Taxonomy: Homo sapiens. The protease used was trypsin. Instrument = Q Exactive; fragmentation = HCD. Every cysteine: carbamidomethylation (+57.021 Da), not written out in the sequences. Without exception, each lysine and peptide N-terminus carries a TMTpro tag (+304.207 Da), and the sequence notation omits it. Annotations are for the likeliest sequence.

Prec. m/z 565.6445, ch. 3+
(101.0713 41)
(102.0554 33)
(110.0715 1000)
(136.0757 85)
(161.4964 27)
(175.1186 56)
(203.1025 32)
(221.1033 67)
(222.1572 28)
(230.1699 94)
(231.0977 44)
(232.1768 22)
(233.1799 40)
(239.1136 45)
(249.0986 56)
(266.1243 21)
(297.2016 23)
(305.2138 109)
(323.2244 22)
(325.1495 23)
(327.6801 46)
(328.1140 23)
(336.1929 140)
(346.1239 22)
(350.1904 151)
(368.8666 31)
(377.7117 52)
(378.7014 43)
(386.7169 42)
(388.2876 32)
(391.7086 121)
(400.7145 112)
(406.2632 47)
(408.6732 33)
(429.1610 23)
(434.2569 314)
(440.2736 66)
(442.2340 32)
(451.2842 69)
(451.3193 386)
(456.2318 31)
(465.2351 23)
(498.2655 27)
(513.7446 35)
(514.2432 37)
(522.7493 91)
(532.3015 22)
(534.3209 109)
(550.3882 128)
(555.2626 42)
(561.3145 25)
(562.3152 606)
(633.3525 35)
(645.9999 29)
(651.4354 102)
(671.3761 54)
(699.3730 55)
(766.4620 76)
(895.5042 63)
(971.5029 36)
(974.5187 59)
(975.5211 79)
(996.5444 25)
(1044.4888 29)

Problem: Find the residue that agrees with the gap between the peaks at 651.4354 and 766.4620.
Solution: For a gap of 115.0266, the match is aspartate (D), with residue mass 115.0269.

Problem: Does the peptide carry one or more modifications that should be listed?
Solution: The answer is no.

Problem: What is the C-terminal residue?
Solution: That is lysine (K).

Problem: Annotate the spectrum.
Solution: Q immonium (101.0713) | E immonium (102.0554) | H immonium (110.0715) | int(TE-CO) (203.1025) | int(HT-H2O) (221.1033) | int(TE) (231.0977) | int(HT) (239.1136) | int(QH) (266.1243) | tag ion (305.2138) | int(TED-H2O) (328.1140) | int(TED) (346.1239) | b_3^2 (350.1904) | b_4-H2O^2 (391.7086) | b_4^2 (400.7145) | a_1 (406.2632) | b_1 (434.2569) | y_1 (451.3193) | b_5-H2O^2 (456.2318) | b_5^2 (465.2351) | b_6-H2O^2 (513.7446) | b_6-H2O^2 13C (514.2432) | b_6^2 (522.7493) | a_2 (534.3209) | y_2 (550.3882) | b_2 (562.3152) | y_3 (651.4354) | a_3 (671.3761) | b_3 (699.3730) | y_4 (766.4620) | y_5 (895.5042) | y_6 (996.5444) | b_6 (1044.4888)

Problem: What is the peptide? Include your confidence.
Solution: EQHTEDTVK
Certainty: confident, 99%
Alternative assignments: none